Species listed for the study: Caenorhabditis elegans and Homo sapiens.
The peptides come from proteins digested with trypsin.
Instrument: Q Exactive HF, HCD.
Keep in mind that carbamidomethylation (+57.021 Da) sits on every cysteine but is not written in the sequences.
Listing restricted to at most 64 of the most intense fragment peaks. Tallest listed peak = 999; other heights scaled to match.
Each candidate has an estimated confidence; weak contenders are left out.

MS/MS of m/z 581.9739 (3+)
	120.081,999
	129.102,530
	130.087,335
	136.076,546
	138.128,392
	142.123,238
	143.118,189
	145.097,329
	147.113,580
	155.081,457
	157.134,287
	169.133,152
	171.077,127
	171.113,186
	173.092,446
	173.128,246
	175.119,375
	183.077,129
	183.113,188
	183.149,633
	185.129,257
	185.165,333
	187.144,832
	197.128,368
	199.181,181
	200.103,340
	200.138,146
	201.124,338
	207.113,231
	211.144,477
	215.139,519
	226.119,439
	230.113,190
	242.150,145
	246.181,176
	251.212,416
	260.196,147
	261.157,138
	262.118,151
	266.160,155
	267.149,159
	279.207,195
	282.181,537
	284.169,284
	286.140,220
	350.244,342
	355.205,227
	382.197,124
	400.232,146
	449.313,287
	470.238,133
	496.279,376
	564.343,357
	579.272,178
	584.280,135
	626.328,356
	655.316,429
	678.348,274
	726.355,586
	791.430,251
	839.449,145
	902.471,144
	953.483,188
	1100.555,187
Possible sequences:
#1 LTLSTQFNLAANDAHK, 99%
Modifications: none | Calculated monoisotopic mass: 1742.8951 Da | Bonds covered: 11 of 15 | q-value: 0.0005 | Observed mass: 1742.900 Da | Order taken from the database: L1-T2, L3-Q6
Fragment ions:
m/z 120.081: imm(F)
m/z 187.144: a2
m/z 726.355: y7
m/z 147.113: y1
m/z 129.102: y1-H2O
m/z 215.139: b2
m/z 655.316: y6
m/z 197.128: b2-H2O
m/z 130.087: y1-NH3
m/z 284.169: y2
m/z 791.430: b7
m/z 355.205: y3
m/z 953.483: y9
m/z 1100.555: y10
m/z 267.149: y2-NH3
m/z 266.160: y2-H2O
m/z 839.449: y8
m/z 584.280: y5
m/z 470.238: y4